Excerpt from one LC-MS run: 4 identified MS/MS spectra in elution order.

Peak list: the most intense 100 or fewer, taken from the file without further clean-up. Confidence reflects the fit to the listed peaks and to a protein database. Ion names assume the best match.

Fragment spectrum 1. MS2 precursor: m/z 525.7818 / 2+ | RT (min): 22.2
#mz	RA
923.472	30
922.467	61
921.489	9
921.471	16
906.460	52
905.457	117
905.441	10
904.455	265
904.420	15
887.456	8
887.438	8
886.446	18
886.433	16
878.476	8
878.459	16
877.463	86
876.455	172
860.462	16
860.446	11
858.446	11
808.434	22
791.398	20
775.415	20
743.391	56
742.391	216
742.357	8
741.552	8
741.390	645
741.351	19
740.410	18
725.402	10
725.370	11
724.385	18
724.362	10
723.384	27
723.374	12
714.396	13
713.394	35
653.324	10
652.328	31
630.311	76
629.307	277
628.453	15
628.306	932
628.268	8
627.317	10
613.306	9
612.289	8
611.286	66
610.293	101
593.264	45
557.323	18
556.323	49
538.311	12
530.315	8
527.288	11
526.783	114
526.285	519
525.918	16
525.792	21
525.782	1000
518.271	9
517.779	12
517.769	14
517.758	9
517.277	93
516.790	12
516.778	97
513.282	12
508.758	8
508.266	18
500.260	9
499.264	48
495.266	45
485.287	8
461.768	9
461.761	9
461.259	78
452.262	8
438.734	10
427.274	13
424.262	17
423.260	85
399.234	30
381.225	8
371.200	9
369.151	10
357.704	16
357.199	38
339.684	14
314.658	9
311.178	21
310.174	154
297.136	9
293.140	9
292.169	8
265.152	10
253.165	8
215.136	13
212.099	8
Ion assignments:
310.174 y2
423.260 y3
652.328 y5
808.434 y6
461.259 y7++
399.234 b3
513.282 b4
628.306 b5
314.658 b5++
741.390 b6
371.200 b6++
904.455 b7
791.398 y6-NH3
452.262 y7-H2O++
381.225 b3-H2O
495.266 b4-H2O
610.293 b5-H2O
611.286 b5-NH3
723.374 b6-H2O
724.362 b6-NH3
886.446 b7-H2O
215.136 a2
485.287 a4
713.394 a6
876.455 a7
516.778 precursor-H2O++
525.782 precursor++
499.264 int(LRND)
311.178 y2 M+1
424.262 y3 M+1
461.761 y7++ M+1
517.277 precursor-H2O++ M+1
517.779 precursor-H2O++ M+2
526.285 precursor++ M+1
526.783 precursor++ M+2
527.288 precursor++ M+3
612.289 b5-NH3 M+1
629.307 b5 M+1
630.311 b5 M+2
714.396 a6 M+1
742.391 b6 M+1
743.391 b6 M+2
877.463 a7 M+1
878.459 a7 M+2
887.456 b7-H2O M+1
905.457 b7 M+1
906.460 b7 M+2
Candidates:
- ELRNDIYK, probability 99%
Modifications: none
Source protein: Dihydromethanophenazine:CoB--CoM heterodisulfide reductase subunit D (NEF87_004857, A0ABY6HYH4)

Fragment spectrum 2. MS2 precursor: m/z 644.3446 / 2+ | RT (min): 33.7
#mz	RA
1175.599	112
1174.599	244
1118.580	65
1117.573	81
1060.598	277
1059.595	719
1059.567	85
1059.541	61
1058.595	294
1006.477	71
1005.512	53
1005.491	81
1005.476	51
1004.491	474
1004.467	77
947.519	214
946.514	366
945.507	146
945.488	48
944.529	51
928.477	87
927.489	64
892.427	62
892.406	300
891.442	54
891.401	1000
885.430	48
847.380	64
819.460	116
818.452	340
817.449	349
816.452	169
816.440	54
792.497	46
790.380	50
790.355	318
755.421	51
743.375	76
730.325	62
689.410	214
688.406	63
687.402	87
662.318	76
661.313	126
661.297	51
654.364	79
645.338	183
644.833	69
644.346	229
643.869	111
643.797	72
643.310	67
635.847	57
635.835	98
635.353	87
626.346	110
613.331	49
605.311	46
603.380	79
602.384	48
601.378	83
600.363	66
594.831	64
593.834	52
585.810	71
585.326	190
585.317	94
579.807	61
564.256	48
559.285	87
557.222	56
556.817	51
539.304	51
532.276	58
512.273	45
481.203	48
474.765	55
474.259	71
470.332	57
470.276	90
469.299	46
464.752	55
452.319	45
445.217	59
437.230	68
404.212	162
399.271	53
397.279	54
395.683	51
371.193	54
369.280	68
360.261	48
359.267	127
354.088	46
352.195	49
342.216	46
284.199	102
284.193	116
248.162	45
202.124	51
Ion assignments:
404.212 y3
532.276 y4
661.313 y5
790.355 y6
395.683 y6++
891.401 y7
1004.491 y8
1117.573 y9
559.285 y9++
1174.599 y10
284.199 b3
397.279 b4
635.835 precursor-NH3++
644.346 precursor++
662.318 y5 M+1
892.406 y7 M+1
1005.491 y8 M+1
1118.580 y9 M+1
1175.599 y10 M+1
Candidates:
- IGLLTEEQQEK, probability 99%
Modifications: none
Source protein: Small ribosomal subunit protein uS13 (rps13, A0ABY6I0N7)

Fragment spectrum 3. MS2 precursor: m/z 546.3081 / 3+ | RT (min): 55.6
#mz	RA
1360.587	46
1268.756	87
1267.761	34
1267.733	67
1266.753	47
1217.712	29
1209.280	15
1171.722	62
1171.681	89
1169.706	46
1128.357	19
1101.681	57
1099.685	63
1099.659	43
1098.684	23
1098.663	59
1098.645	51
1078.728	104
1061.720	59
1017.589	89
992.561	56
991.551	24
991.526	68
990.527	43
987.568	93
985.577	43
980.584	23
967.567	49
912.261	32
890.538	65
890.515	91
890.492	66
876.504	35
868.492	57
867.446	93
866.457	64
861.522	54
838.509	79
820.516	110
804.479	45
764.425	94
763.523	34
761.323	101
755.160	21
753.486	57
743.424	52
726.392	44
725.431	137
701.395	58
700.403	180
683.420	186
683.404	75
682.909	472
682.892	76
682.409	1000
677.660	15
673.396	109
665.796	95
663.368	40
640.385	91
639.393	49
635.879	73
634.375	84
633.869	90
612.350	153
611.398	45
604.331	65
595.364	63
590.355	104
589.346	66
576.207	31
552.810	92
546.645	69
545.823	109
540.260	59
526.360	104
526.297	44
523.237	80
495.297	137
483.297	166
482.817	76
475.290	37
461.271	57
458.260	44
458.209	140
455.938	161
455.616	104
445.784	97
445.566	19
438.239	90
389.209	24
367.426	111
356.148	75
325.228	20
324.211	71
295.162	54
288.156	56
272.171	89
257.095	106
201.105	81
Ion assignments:
475.290 y4
612.350 y5
725.431 y6
838.509 y7
985.577 y8
1098.663 y9
1169.706 y10
1266.753 y11
682.409 y12++
458.260 y4-NH3
820.516 y7-H2O
967.567 y8-H2O
673.396 y12-H2O++
682.909 y12++ M+1
683.404 y12++ M+2
1099.659 y9 M+1
1267.761 y11 M+1
Candidates:
- IC[Carbamidomethyl]PPALFLLHQSLK, probability 99%
Modifications: carbamidomethylation on C2
Source protein: 4Fe-4S ferredoxin-type domain-containing protein (NEF87_000808, A0ABY6HMJ1)

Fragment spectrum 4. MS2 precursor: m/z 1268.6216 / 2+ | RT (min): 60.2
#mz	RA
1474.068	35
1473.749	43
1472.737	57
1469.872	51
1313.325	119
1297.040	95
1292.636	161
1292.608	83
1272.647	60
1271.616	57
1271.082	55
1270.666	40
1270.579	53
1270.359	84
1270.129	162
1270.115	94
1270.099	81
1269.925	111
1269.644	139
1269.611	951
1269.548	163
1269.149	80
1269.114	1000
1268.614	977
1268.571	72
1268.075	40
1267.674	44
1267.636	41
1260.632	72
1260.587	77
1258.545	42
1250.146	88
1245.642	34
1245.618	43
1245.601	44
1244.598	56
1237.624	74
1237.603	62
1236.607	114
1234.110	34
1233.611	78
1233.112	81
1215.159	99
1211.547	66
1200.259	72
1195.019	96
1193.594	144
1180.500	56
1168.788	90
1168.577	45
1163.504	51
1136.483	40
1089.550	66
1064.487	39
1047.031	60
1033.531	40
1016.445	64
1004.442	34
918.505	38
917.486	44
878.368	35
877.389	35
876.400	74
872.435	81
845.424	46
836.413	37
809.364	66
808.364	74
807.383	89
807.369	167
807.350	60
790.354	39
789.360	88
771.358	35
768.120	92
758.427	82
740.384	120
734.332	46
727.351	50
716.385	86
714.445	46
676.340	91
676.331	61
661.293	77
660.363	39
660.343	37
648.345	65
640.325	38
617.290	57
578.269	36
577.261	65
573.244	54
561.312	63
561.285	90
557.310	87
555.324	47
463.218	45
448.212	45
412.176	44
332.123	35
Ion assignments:
448.212 y4
561.285 y5
660.363 y6
917.486 y9
1244.598 y12
1472.737 y14
463.218 b4
577.261 b5
676.331 b6
807.369 b7
1292.636 b12
332.123 b3-H2O
789.360 b7-H2O
876.400 b8-H2O
877.389 b8-NH3
1236.607 precursor-CH4SO++
1268.614 precursor++
578.269 b5 M+1
1245.601 y12 M+1
1269.114 precursor++ M+1
1269.611 precursor++ M+2
1473.749 y14 M+1
Candidates:
- TTM[Oxidation]LNVMSGLDLPDDGSIVLDGEK, probability 90%
Modifications: oxidation on M3
Source protein: ABC transporter ATP-binding protein (NEF87_004356, A0ABY6HX17)

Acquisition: Organism(s): Candidatus Lokiarchaeum ossiferum. Experimental condition: material: formaldehyde-crosslinked cell lysate; treatment: IgG beads (control); extract: immunoprecipitation, on-bead digest. Proteins were cut into peptides with trypsin. Recorded on timsTOF HT.